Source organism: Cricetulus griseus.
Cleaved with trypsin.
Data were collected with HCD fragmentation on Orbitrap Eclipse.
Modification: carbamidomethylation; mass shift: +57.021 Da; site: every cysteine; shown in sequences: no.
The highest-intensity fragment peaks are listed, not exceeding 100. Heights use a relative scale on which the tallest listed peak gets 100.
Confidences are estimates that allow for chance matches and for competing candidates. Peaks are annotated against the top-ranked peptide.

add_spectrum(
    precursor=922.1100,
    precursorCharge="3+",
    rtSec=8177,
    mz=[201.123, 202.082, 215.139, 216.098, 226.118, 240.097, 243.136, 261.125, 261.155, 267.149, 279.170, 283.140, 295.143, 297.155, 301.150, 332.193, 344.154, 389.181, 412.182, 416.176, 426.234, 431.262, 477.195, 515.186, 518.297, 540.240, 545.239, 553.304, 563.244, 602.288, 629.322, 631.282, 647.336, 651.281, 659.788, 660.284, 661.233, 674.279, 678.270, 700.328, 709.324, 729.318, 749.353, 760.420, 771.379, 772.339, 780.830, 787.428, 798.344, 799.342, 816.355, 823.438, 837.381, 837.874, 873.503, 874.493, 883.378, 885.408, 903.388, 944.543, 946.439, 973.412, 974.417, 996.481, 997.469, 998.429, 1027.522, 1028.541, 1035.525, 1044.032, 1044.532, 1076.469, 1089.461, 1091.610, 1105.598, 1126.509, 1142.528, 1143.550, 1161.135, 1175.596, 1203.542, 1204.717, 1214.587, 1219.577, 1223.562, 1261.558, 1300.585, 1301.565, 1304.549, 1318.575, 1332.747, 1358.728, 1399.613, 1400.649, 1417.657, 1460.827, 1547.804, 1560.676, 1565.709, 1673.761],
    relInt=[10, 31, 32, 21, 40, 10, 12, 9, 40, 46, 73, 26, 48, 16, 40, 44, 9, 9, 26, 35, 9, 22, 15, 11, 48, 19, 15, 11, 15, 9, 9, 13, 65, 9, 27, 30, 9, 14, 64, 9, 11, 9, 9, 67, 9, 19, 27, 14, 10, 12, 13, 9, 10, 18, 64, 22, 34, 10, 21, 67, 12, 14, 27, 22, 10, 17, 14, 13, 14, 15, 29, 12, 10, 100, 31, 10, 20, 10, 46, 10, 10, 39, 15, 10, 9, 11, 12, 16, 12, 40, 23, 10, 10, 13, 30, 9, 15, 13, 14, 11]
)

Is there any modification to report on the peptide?
No modifications to list.

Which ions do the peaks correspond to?
261.155	y2 +NK
332.193	y3 +A
431.262	y4 +V
518.297	y5 +S
647.336	y6 +E
760.420	y7 +L
873.503	y8 +L
944.543	y9 +A
1091.610	y10 +F
1204.717	y11 +L
1332.747	y12 +Q
1460.827	y13 +Q
1044.032	y19^2
202.082	b2 +NS
301.150	b3 +V
416.176	b4 +D
563.244	b5 +F
678.270	b6 +D
903.388	b8 +PQ
974.417	b9 +A
1089.461	b10 +D
1304.549	b12 +QS
1560.676	b14 +QQ
1673.761	b15 +L
629.322	y6-H2O
1035.525	y19-NH3^2
283.140	b3-H2O
545.239	b5-H2O
661.233	b6-NH3
215.139	internal-LE-CO
216.098	internal-QS
226.118	internal-PQ
243.136	internal-LE
297.155	internal-PQA
344.154	internal-QSQ
412.182	internal-DPQA
477.195	internal-VDFD
540.240	internal-PQADQ
1044.532	y19^2+i

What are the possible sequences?
1. NSVDFDPQADQSQQLFALLESVANK | 90%

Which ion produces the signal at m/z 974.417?
At m/z 974.417 the ion is b9, which denotes the first 9 residues (NSVDFDPQA), charge 1+.

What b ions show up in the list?
b2, b3, b4, b5, b6, b8, b9, b10, b12, b14 and b15.